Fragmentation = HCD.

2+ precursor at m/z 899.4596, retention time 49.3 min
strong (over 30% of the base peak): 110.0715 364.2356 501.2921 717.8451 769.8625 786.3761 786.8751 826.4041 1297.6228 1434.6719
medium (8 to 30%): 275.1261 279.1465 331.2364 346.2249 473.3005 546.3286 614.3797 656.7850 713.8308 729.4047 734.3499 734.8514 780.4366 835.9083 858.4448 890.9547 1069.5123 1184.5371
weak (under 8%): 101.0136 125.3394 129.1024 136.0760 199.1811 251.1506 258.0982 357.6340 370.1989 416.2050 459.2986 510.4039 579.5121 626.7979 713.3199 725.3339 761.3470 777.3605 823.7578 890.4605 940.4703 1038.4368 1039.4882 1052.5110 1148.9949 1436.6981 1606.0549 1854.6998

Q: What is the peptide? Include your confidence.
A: IIHHLDEC(+57.02)PHSQALK
Probability correct: 99%
Alternative assignments: -

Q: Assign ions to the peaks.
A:
110.0715 imm H
129.1024 y1-18
199.1811 a2
251.1506 internal IH
275.1261 internal HH
331.2364 y3
346.2249 b3-18
364.2356 b3
459.2986 y4
473.3005 a4
501.2921 b4
546.3286 y5
614.3797 b5
626.7979 b10^2+
717.8451 y12^2+
725.3339 b12-18^2+
729.4047 b6
734.3499 b12^2+
734.8514 b12^2+ iso1
761.3470 b13-17^2+
769.8625 b13^2+
777.3605 y13-18^2+
780.4366 y7
786.3761 y13^2+
786.8751 y13^2+ iso1
826.4041 b14^2+
858.4448 b7
890.4605 precursor-18^2+
890.9547 precursor-17^2+
940.4703 y8
1069.5123 y9
1184.5371 y10
1297.6228 y11
1434.6719 y12

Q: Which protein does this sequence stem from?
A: Anterior gradient protein 2 homolog (AGR2, O95994), residues 74 to 88.

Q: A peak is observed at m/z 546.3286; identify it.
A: Identity of m/z 546.3286: y5 - the last 5 residues (SQALK), charge 1+.

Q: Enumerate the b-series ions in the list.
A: b3, b4, b5, b6, b7, b10, b12, b13 and b14.

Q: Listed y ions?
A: y3, y4, y5, y7, y8, y9, y10, y11, y12 and y13.